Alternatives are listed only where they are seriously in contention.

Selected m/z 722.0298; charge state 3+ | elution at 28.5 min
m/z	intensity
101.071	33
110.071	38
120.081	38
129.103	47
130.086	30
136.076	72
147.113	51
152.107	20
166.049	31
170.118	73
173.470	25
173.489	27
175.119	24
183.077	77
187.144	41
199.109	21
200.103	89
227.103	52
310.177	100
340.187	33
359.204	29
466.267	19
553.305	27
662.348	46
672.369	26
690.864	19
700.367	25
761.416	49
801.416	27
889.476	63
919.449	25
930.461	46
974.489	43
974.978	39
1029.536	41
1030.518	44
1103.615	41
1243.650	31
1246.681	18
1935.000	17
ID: AQQNNVEHK(hib)VETFSGVYK, strong, 90%
Calculated mass: 2163.0596 Da
Error: +3.7 ppm
Matched intensity: 55%
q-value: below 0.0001
From protein: Small ribosomal subunit protein eS7 (Rps7, P62082)
Taxon: Mus musculus
Neutral mass: 2163.068 Da
Stretches of unproven order: A1-Q2, Q3-E7, G15-V16
Peak annotations:
101.071	33	immonium Q
110.071	38	immonium H
120.081	38	immonium F
129.103	47	y1-H2O
130.086	30	y1-NH3
136.076	72	immonium Y
147.113	51	y1
152.107	20	unassigned
166.049	31	unassigned
170.118	73	unassigned
173.470	25	unassigned
173.489	27	unassigned
175.119	24	unassigned
183.077	77	b2-NH3
187.144	41	unassigned
199.109	21	unassigned
200.103	89	b2
227.103	52	unassigned
310.177	100	y2
340.187	33	unassigned
359.204	29	unassigned
466.267	19	y4
553.305	27	y5
662.348	46	unassigned
672.369	26	unassigned
690.864	19	y11++
700.367	25	y6
761.416	49	unassigned
801.416	27	y7
889.476	63	unassigned
919.449	25	b16-NH3++
930.461	46	y8
974.489	43	y16-NH3++
974.978	39	unassigned
1029.536	41	y9
1030.518	44	unassigned
1103.615	41	unassigned
1243.650	31	y10
1246.681	18	unassigned
1935.000	17	unassigned

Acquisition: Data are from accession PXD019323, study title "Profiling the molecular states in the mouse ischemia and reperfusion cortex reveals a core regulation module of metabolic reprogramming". Taxon: Mus musculus. The protease here was trypsin. The instrument was Q Exactive Plus, and the fragmentation method was HCD.